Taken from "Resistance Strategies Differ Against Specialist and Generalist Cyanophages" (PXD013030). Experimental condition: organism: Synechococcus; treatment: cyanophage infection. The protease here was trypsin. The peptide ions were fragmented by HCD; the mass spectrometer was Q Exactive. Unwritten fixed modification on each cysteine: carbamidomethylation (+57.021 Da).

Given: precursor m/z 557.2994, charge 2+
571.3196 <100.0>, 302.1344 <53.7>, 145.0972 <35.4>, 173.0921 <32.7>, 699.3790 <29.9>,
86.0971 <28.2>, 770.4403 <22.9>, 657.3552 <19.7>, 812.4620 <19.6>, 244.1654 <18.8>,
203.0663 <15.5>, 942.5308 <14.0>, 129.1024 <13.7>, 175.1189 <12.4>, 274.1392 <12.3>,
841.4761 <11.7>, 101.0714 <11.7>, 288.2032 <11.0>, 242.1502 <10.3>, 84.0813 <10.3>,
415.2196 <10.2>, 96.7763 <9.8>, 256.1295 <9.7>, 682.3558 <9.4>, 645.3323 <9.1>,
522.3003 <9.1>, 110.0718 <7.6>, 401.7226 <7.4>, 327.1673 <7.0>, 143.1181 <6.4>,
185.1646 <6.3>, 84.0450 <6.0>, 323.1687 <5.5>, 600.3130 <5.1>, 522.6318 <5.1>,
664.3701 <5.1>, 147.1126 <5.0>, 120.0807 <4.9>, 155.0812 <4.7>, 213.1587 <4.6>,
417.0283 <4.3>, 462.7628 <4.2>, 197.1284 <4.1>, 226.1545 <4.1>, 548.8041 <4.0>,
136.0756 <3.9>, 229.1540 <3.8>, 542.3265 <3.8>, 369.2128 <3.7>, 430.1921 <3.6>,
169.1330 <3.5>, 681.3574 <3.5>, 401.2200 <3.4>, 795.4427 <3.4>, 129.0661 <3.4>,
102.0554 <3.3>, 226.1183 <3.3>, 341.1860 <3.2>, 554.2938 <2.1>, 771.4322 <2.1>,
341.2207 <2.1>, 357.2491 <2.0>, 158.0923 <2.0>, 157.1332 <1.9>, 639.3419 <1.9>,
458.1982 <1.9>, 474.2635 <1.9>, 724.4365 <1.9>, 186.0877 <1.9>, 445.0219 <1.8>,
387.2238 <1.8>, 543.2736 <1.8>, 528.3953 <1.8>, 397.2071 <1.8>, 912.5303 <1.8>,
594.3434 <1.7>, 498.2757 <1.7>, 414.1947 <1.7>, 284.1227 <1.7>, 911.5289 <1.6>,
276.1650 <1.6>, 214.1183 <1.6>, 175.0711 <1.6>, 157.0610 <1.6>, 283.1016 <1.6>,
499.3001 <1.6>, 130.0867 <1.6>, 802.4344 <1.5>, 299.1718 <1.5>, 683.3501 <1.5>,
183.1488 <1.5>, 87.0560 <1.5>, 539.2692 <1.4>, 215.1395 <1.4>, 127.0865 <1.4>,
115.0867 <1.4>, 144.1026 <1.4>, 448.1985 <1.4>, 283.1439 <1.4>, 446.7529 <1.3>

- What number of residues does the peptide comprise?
  It contains 10 residues.

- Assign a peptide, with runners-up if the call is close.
  - SDVLQPGEIR | 99%

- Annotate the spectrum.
  84.0450	imm E-H2O
86.0971	imm L/I
101.0714	imm Q
102.0554	imm E
127.0865	internal PG-CO
155.0812	internal PG
158.0923	y1-NH3
175.0711	a2
175.1189	y1
185.1646	internal VL-CO
203.0663	b2
213.1587	internal VL
226.1183	internal QP
242.1502	internal LQ
274.1392	a3
284.1227	b3-H2O
288.2032	y2
302.1344	b3
341.1860	y6-H2O 2+
341.2207	internal VLQ
387.2238	a4
397.2071	b4-H2O
415.2196	b4
474.2635	y4
543.2736	b5
554.2938	y5-NH3
571.3196	y5
682.3558	y6-NH3
699.3790	y6
795.4427	y7-NH3
812.4620	y7
911.5289	y8
912.5303	y8 isotope

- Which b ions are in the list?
  b2, b3, b4 and b5.

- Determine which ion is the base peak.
  What appears at m/z 571.3196 is y5, namely the last 5 residues (PGEIR), charge 1+.